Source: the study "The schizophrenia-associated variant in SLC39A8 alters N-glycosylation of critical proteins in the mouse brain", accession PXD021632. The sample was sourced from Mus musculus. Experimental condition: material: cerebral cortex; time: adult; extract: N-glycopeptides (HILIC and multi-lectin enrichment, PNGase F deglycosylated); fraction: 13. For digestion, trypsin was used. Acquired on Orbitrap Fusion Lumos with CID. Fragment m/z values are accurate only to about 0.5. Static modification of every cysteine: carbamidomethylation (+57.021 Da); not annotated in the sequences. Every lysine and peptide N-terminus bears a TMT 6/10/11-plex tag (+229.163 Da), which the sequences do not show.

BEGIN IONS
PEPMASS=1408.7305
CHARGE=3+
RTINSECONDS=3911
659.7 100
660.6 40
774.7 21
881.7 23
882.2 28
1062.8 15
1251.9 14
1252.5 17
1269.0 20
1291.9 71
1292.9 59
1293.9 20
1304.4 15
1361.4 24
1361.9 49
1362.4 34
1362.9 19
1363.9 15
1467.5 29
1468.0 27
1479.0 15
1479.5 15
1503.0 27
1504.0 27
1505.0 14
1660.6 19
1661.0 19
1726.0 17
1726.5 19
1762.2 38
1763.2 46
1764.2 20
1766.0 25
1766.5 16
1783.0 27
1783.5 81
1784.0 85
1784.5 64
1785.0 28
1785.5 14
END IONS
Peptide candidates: {"GDFLASLENDIKPAFGTN(+0.98)QEDYASYIMN(+0.98)GIIK": "35%", "GDFLASLENDIKPAFGTNQ(+0.98)EDYASYIMN(+0.98)GIIK": "15%", "GDFLASLEN(+0.98)DIKPAFGTNQEDYASYIMN(+0.98)GIIK": "10%", "GDFLASLENDIKPAFGTNQEDYASYIMN(+0.98)GIIK isolated at M+1": "5%"}
Precursor neutral mass: 4223.170 Da
What each peak is, assuming the first:
659.7	y4
660.6	y4 iso1
774.7	y5
881.7	b12++
1062.8	b8
1251.9	y9-NH3
1269.0	y9
1291.9	b10
1292.9	b10 iso1
1304.4	b20++
1361.9	b21++
1467.5	y22++
1479.0	b23++
1503.0	y11
1504.0	y11 iso1
1660.6	b26++
1726.0	b27++
1762.2	b12
1763.2	b12 iso1
1783.5	b28++